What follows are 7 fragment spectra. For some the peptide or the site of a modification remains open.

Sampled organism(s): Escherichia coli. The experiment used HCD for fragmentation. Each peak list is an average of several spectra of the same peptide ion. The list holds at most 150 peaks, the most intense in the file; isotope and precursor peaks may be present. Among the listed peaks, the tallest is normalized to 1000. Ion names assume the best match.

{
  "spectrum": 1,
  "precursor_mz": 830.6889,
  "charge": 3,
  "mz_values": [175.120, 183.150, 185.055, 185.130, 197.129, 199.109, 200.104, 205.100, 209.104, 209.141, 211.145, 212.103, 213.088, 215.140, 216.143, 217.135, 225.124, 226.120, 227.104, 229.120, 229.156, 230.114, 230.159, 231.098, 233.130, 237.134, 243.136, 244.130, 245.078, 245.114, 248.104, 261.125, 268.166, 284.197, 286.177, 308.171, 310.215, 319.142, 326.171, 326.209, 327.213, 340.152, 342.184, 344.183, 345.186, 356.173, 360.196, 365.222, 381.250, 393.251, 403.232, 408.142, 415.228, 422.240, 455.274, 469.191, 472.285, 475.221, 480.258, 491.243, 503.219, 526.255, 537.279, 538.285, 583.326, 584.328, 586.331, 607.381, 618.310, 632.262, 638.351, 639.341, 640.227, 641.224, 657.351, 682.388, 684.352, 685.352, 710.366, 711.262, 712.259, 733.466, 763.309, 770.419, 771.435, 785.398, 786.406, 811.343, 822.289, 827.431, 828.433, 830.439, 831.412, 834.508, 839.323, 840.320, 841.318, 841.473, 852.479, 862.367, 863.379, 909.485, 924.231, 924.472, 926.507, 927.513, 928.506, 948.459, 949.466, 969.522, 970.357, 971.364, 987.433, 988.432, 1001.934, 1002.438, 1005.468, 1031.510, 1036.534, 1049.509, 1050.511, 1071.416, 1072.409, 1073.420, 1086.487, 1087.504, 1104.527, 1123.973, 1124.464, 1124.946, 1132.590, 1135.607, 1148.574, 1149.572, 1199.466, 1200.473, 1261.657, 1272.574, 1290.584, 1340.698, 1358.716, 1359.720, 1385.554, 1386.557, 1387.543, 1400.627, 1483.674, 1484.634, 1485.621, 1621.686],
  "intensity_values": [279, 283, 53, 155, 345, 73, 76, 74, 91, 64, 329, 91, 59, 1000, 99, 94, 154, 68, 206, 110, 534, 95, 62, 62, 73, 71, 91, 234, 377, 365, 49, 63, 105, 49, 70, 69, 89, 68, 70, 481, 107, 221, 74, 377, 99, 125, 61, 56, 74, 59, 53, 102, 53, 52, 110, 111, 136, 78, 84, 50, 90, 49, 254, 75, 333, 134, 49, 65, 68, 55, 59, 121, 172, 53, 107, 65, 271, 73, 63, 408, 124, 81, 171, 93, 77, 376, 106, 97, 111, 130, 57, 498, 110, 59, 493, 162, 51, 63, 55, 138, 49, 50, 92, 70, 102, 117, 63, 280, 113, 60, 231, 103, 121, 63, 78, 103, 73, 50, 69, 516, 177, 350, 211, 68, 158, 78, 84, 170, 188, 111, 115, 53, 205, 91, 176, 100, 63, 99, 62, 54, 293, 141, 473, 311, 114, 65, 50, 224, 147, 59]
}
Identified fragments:
ion	m/z
y1	175.12
y3	403.23
b2	243.14
b8	1005.47
b8(2+)	503.22
b9	1104.53
b10	1290.58
b2-H2O	225.12
b3-H2O	340.15
b4-H2O	469.19
b5-H2O	632.26
b8-H2O	987.43
b9-H2O	1086.49
b10-H2O	1272.57
b11-H2O	1400.63
a2	215.14
a2 M+1	216.14
b8-H2O M+1	988.43
b9-H2O M+1	1087.50
Suggested sequence: EIDEYFAHVWQTM[Oxidation]QAC[Cysteinyl]IDR
Certainty: 90%
Next best: none in contention
Explained intensity: 14%

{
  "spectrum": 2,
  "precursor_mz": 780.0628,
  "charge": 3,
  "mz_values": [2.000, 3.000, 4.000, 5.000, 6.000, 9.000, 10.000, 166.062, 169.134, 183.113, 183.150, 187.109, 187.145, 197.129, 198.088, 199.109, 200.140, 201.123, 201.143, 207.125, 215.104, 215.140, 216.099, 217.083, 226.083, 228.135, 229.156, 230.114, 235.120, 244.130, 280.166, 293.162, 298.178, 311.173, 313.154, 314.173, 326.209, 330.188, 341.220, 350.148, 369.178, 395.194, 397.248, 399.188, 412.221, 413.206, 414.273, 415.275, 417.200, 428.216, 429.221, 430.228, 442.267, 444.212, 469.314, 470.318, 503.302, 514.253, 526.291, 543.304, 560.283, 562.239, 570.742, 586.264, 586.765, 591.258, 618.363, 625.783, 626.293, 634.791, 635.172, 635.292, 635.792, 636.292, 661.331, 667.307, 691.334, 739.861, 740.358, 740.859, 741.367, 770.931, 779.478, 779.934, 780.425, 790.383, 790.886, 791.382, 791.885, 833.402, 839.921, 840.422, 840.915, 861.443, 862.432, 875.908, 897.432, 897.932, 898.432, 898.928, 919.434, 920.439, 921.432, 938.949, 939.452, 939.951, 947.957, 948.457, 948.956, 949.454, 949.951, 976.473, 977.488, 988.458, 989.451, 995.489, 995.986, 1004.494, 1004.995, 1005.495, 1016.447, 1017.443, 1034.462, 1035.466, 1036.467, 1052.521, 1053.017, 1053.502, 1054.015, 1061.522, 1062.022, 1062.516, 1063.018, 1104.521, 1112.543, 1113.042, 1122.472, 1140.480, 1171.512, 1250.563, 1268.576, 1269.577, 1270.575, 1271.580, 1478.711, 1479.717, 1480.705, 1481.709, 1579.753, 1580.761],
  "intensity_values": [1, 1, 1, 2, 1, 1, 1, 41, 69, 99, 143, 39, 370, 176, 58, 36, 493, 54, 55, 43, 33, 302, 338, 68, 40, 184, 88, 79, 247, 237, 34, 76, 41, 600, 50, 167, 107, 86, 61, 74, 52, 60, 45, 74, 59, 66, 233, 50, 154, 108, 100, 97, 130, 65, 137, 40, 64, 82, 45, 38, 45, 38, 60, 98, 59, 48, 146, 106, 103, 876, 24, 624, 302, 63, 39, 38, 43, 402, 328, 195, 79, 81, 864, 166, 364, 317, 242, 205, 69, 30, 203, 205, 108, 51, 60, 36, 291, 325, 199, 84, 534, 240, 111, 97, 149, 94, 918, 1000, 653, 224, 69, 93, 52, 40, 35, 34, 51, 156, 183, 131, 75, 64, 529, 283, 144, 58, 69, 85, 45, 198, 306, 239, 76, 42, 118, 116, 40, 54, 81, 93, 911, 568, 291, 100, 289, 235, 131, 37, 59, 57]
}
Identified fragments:
ion	m/z
y4	469.31
b2	215.14
b4	442.27
b5	543.30
y8-NH3	939.45
y18-H2O(2+)	1053.50
y19-NH3(2+)	1104.52
b2-H2O	197.13
b3-H2O	311.17
b5-NH3	526.29
b13-H2O	1478.71
b13-H2O(2+)	739.86
a2	187.15
a4	414.27
a4 M+1	415.28
y4 M+1	470.32
b13-H2O(2+) M+1	740.36
b13-H2O(2+) M+2	740.86
b13-H2O(2+) M+3	741.37
y18-H2O(2+) M+1	1054.02
b13-H2O M+1	1479.72
b13-H2O M+2	1480.71
b13-H2O M+3	1481.71
Suggested sequence: ITNITDVTPIPH[Phospho]NGC[Carbamidomethyl]RPPKK
Certainty: 60%
Next best: none in contention

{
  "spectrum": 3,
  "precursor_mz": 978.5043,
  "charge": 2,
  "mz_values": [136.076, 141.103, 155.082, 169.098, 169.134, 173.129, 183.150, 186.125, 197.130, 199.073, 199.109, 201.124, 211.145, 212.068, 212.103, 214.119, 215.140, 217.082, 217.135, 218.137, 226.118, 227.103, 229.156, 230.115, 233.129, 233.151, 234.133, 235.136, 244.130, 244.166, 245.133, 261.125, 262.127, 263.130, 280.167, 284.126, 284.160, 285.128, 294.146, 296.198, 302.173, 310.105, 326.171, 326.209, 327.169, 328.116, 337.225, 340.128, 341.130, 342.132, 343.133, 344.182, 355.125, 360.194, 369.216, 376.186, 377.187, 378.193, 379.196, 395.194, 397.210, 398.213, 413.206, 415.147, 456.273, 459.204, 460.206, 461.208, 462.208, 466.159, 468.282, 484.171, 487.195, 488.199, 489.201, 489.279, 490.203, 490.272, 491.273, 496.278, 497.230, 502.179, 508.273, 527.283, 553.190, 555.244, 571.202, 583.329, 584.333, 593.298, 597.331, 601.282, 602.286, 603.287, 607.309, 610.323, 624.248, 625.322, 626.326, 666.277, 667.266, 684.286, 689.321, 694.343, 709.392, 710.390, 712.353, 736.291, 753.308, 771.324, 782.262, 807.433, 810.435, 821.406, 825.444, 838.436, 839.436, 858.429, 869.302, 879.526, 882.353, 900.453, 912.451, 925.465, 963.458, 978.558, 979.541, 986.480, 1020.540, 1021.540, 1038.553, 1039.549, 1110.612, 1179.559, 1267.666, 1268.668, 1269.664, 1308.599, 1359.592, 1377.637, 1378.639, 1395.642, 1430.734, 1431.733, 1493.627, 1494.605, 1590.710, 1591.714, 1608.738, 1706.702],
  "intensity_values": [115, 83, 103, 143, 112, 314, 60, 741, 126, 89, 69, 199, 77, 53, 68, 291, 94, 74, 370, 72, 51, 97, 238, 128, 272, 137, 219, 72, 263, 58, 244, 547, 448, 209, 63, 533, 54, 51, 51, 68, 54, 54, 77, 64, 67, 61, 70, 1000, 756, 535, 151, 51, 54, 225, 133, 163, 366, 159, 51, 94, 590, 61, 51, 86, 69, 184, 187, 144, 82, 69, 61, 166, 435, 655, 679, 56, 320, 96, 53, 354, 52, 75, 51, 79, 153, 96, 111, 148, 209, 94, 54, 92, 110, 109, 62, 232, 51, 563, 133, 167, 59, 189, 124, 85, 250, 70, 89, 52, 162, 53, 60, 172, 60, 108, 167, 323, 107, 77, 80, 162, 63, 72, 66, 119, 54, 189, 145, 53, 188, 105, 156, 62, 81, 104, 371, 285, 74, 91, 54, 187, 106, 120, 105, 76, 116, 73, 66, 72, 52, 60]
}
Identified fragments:
ion	m/z
y2	244.17
y6	858.43
y7	986.48
y10	1267.67
y11	1430.73
b2	227.10
b3	326.17
b4	413.21
b4-H2O	395.19
b5-H2O	508.27
a2	199.11
imm. Y	136.08
y10 M+1	1268.67
y10 M+2	1269.66
y11 M+1	1431.73
Suggested sequence: EPVSLYPALQWWNQPK
Certainty: 90%
Next best: none in contention
Explained intensity: 7%

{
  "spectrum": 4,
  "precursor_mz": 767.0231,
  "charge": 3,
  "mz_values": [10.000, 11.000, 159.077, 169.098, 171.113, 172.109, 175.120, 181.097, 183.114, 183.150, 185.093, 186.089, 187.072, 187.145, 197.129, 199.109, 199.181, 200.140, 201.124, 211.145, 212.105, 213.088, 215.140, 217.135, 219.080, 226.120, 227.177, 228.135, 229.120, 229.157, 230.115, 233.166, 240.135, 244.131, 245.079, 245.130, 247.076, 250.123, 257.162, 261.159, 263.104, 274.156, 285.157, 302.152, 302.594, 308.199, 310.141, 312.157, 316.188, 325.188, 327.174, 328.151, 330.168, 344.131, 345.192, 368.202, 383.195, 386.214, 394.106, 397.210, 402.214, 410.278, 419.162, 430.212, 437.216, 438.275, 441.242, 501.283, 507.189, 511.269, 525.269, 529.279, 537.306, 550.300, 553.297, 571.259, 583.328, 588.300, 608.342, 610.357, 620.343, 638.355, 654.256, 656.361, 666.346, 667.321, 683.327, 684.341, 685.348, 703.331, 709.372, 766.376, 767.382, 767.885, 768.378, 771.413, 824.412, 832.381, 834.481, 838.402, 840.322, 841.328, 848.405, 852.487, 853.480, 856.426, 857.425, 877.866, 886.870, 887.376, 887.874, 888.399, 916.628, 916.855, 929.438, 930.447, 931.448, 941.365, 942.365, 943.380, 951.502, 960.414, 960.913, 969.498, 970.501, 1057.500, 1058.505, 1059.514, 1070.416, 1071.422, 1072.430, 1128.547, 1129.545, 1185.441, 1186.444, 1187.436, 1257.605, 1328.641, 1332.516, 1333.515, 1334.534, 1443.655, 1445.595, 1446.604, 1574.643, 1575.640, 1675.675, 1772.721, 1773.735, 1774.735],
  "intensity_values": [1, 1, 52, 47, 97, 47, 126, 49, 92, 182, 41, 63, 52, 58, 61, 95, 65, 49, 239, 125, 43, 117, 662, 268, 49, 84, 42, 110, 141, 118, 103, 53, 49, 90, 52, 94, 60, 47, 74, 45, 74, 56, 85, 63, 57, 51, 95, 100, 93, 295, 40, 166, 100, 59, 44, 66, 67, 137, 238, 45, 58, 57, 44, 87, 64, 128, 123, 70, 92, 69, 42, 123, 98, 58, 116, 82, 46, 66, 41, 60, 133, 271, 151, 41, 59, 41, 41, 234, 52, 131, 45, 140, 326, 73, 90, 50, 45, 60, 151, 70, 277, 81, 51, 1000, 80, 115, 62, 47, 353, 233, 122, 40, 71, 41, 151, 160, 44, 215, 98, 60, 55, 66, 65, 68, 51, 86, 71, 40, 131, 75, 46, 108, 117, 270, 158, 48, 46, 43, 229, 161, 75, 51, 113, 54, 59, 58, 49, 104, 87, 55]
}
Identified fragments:
ion	m/z
y1	175.12
y3	437.22
y4	550.30
y7	929.44
y8	1057.50
y9	1128.55
b2	229.12
b3	330.17
b3-H2O	312.16
b4-H2O	383.20
a2	201.12
y7 M+1	930.45
y7 M+2	931.45
y8 M+1	1058.51
y8 M+2	1059.51
y9 M+1	1129.55
Suggested sequence: DLTAMDPLDAQAQYSELFDR
Certainty: 90%
Next best: none in contention
Explained intensity: 11%

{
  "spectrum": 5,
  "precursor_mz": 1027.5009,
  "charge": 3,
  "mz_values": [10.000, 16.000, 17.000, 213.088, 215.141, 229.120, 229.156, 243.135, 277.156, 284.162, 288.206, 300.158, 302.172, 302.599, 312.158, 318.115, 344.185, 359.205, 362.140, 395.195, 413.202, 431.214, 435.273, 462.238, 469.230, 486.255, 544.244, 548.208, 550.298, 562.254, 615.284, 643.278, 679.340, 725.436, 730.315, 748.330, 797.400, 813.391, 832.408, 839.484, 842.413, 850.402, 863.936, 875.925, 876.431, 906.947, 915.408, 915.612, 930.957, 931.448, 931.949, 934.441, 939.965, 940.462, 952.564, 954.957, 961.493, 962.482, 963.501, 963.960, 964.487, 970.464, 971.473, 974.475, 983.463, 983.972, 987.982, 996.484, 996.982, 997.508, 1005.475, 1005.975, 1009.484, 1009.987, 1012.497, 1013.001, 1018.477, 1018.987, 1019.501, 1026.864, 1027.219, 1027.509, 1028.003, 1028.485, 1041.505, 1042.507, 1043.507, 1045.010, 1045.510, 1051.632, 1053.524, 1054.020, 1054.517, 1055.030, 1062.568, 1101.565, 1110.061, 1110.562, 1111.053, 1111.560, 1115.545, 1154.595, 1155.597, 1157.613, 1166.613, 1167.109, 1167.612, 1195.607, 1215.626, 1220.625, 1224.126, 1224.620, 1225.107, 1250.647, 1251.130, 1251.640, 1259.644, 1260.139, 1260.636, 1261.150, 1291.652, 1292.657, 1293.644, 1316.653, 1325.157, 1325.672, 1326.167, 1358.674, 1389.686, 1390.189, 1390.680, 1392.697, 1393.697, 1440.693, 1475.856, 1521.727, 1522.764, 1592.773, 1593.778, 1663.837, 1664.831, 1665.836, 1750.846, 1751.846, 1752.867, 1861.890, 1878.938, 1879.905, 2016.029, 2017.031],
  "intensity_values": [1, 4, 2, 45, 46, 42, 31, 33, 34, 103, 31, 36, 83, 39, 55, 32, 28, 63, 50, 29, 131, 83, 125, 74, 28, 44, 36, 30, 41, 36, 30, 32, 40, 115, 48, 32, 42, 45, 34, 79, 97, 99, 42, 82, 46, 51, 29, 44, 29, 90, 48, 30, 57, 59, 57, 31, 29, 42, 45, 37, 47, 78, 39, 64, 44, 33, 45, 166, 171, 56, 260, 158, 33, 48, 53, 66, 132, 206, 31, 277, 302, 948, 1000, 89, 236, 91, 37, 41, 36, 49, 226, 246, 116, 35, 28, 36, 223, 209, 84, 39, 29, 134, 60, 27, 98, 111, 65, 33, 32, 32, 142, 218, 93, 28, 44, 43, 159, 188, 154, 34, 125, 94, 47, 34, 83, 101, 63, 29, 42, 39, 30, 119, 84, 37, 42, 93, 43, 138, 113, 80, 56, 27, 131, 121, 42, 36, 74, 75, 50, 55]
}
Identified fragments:
ion	m/z
y2	288.21
y3	435.27
y4	550.30
y5	679.34
y6	842.41
y7	970.46
y8	1041.51
y9	1154.60
y10	1291.65
y11	1392.70
y12	1521.73
y13	1592.77
y14	1663.84
y14(2+)	832.41
y15	1750.85
y15(2+)	875.93
y16	1878.94
y16(2+)	939.97
y17(2+)	996.48
y25(2+)	1440.69
b3	302.17
b4	431.21
b5	562.25
b7	748.33
b9	974.48
b18(2+)	963.96
y16-NH3	1861.89
y16-H2O(2+)	930.96
y16-NH3(2+)	931.45
y17-NH3(2+)	987.98
y18-H2O(2+)	1045.01
y19-H2O(2+)	1101.57
y21-H2O(2+)	1215.63
y22-H2O(2+)	1251.13
y23-H2O(2+)	1316.65
b3-H2O	284.16
b4-H2O	413.20
b5-H2O	544.24
b6-H2O	615.28
b7-H2O	730.32
b18-H2O(2+)	954.96
parent(3+)	1027.51
int(LT)	215.14
int(DL)	229.12
int(ADL)	300.16
int(MAD)	318.12
int(LTE)	344.19
int(TEM)	362.14
y15(2+) M+1	876.43
y16-NH3(2+) M+1	931.95
y16(2+) M+1	940.46
y7 M+1	971.47
y17(2+) M+1	996.98
y8 M+1	1042.51
y8 M+2	1043.51
y18-H2O(2+) M+1	1045.51
y9 M+1	1155.60
y22-H2O(2+) M+1	1251.64
y10 M+1	1292.66
y10 M+2	1293.64
y11 M+1	1393.70
y13 M+1	1593.78
y14 M+1	1664.83
y14 M+2	1665.84
y15 M+1	1751.85
y15 M+2	1752.87
Suggested sequence: SLTEMADLLN[Deamidated]LQSAAETHLAQYEDFIR
Certainty: 85%
Next best: SLTEMADLLNLQ[Deamidated]SAAETHLAQYEDFIR [15%]
Explained intensity: 42%

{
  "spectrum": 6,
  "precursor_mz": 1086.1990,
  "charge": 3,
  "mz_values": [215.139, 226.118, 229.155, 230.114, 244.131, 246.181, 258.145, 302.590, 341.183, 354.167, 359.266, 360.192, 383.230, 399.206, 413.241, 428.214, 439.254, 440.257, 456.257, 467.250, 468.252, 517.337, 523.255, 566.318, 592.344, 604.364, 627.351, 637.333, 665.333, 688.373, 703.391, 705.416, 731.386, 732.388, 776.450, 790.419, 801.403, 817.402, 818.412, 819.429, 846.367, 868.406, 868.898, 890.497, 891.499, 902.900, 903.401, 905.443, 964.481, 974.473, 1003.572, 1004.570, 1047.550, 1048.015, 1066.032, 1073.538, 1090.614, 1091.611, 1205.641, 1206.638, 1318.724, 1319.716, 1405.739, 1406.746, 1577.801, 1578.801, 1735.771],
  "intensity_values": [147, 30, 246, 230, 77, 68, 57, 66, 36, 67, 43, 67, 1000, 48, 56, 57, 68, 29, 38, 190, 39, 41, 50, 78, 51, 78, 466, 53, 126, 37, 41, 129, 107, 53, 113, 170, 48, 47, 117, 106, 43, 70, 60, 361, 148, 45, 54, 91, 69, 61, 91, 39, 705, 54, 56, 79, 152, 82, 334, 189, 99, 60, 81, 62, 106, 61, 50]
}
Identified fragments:
ion	m/z
y2	246.18
y3	359.27
y5	517.34
y6	604.36
y7	705.42
y8	776.45
y9	890.50
y10	1003.57
y11	1090.61
y12	1205.64
y13	1318.72
y14	1405.74
y14(2+)	703.39
y16	1577.80
b4	456.26
b6	731.39
b7	818.41
b8	905.44
y2-NH3	229.16
a7	790.42
b6 M+1	732.39
b7 M+1	819.43
y9 M+1	891.50
y10 M+1	1004.57
y11 M+1	1091.61
y12 M+1	1206.64
y13 M+1	1319.72
y14 M+1	1406.75
y16 M+1	1578.80
Suggested sequence: TPTRQFSSC[Carbamidomethyl]VLIEC[Carbamidomethyl]GDSLDSINATSSAIVK
Certainty: 99%
Next best: none in contention
Explained intensity: 42%

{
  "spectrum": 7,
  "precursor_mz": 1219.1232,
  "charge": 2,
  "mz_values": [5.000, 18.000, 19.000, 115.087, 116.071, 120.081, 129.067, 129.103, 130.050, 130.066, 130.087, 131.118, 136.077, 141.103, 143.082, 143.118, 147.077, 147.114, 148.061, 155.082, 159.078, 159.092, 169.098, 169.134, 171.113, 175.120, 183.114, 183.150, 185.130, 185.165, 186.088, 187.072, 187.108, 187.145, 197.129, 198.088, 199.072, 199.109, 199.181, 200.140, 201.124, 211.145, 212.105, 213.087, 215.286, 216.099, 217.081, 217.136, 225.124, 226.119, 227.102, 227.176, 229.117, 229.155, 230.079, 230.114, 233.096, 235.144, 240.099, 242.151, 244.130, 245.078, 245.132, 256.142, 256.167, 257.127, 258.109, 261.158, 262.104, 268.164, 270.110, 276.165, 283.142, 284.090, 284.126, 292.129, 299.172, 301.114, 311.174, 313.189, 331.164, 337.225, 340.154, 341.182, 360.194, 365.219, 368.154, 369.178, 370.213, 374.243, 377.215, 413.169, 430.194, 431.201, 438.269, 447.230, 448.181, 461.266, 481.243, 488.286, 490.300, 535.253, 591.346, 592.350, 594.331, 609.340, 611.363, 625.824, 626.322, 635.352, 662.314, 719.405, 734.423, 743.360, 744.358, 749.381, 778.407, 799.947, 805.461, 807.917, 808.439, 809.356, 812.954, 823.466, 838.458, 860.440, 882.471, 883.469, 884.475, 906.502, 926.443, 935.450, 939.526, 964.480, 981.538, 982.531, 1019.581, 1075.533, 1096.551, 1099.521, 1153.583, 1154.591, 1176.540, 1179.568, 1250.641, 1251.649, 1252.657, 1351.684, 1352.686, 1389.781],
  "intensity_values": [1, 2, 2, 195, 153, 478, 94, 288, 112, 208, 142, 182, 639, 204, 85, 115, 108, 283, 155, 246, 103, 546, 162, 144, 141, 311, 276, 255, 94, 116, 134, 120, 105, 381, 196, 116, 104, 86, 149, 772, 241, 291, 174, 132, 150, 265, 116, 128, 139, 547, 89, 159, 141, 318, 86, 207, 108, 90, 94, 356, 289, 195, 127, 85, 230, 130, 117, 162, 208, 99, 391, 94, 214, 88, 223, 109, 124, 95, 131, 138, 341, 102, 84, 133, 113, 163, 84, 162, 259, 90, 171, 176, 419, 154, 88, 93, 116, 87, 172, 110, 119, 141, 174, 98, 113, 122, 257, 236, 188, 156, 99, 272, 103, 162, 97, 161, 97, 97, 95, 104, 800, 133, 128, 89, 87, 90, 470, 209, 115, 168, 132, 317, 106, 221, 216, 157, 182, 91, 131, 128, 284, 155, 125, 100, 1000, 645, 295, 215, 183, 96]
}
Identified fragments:
ion	m/z
y1	175.12
y2	276.17
y3	377.22
y4	490.30
y5	591.35
y6	719.41
y7	882.47
y8	981.54
y9	1096.55
y10	1153.58
y11	1250.64
y11(2+)	625.82
y12	1351.68
b2	242.15
b3	313.19
b6	611.36
b9	939.53
y3-NH3	360.19
b2-NH3	225.12
b5-NH3	481.24
b6-NH3	594.33
int(AAN)	257.13
int(PGD)	270.11
int(ANI)	299.17
int(PGDV)	369.18
int(AANI)	370.21
imm. Y	136.08
y5 M+1	592.35
y11(2+) M+1	626.32
y7 M+1	883.47
y7 M+2	884.48
y8 M+1	982.53
y10 M+1	1154.59
y11 M+1	1251.65
y11 M+2	1252.66
y12 M+1	1352.69
Suggested sequence: IQAANIINTM[Oxidation]TPGDVYQTLTTR
Certainty: 99%
Next best: none in contention
Explained intensity: 31%